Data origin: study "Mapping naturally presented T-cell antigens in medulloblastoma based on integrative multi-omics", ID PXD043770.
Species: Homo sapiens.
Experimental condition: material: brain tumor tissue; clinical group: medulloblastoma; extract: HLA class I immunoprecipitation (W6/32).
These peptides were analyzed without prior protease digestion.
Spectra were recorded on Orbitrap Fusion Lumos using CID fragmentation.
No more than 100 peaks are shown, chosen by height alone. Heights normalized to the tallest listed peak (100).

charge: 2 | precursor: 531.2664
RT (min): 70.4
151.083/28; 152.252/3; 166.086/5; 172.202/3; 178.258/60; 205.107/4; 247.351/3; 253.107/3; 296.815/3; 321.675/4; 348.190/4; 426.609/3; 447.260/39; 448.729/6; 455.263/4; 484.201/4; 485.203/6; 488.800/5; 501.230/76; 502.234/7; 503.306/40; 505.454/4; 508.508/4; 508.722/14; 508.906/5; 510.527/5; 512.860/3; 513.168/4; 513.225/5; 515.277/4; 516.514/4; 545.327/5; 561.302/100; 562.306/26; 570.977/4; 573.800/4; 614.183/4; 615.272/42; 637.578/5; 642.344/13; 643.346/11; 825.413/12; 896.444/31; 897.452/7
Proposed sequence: SEANVNPLAF (probable)
Chemical formula: C47H72N12O16
Monoisotopic mass: 1060.5189 Da
Precursor mass error: -0.6 ppm
Matched intensity: 56%
Cleavages seen: 4 of 9
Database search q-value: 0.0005
Protein: Extracellular matrix protein 2 (ECM2, O94769)
Location: 451-460
Protein's organism: Homo sapiens
Stretches of unproven order: S1-V5, P7-L8
Fragment ions:
166.086: y(1)
447.260: y(4)
561.302: y(5)
501.230: b(5)
615.272: b(6)
825.413: b(8)
896.444: b(9)
484.201: b(5)-NH3
502.234: b(5) iso1
562.306: y(5) iso1
897.452: b(9) iso1